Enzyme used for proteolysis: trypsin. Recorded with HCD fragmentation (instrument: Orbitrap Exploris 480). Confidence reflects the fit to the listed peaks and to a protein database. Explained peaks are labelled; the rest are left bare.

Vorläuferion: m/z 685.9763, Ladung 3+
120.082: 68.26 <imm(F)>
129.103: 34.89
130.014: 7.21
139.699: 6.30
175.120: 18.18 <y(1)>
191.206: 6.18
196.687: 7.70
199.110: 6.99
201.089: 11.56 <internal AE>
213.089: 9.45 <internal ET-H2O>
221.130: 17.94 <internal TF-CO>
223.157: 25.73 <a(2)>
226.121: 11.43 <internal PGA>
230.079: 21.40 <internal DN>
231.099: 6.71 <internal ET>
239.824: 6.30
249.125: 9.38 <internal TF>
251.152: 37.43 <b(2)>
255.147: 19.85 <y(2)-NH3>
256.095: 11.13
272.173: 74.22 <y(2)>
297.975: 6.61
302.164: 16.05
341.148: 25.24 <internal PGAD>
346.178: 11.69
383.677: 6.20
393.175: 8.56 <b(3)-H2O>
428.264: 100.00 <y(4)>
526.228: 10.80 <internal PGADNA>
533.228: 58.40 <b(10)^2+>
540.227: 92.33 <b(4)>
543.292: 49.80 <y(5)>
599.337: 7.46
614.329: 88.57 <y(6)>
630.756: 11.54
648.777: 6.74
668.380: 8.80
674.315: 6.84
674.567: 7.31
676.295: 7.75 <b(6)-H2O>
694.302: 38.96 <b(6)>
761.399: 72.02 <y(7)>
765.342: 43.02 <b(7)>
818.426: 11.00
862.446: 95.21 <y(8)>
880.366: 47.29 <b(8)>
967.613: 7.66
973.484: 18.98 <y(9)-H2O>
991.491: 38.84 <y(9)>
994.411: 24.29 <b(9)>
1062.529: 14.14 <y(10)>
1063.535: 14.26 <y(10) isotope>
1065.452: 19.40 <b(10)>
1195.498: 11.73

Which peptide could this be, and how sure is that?
1. HLC(cam)EPGADNAETFADGVPR [0.99]

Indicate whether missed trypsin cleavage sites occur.
No site was missed.